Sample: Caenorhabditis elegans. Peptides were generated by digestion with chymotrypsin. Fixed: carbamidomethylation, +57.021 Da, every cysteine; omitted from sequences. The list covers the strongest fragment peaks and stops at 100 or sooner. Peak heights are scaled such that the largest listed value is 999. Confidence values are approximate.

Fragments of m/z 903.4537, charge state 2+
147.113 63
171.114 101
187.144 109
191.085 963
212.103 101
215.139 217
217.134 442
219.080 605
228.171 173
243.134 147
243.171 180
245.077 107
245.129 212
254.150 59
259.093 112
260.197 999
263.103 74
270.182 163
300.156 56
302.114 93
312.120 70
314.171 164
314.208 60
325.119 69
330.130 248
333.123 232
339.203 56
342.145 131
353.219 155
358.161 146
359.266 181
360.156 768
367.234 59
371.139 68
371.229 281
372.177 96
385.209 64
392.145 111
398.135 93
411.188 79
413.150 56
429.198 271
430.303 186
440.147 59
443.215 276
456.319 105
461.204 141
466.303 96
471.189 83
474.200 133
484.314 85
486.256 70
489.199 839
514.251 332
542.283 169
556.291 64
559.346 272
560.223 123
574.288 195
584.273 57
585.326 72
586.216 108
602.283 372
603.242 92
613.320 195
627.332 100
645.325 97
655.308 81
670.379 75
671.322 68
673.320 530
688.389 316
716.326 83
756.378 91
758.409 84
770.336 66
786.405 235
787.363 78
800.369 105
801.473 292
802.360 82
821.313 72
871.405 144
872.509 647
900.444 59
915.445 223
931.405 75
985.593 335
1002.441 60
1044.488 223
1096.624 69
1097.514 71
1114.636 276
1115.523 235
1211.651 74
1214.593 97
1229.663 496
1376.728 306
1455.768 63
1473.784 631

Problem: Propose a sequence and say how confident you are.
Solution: SMNPFDEIALEEAVKL
Chance of being right: 0.99

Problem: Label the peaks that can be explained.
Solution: 191.085: a2, 219.080: b2, 243.171: y2-NH3, 260.197: y2, 300.156: int EAV, 312.120: int EEA-H2O, 314.171: int EIA, 330.130: int EEA, 333.123: b3, 358.161: int DEI, 359.266: y3, 360.156: int PFD, 372.177: int LEE, 392.145: int FDE, 413.150: b4-NH3, 429.198: int DEIA, 430.303: y4, 443.215: int ALEE, 474.200: int NPFD, 489.199: int PFDE, 559.346: y5, 560.223: b5-NH3, 602.283: int PFDEI, 670.379: y6-H2O, 673.320: int PFDEIA, 688.389: y6, 801.473: y7, 821.313: b7, 872.509: y8, 985.593: y9, 1096.624: y10-H2O, 1114.636: y10, 1211.651: y11-H2O, 1229.663: y11, 1376.728: y12, 1455.768: y13-H2O, 1473.784: y13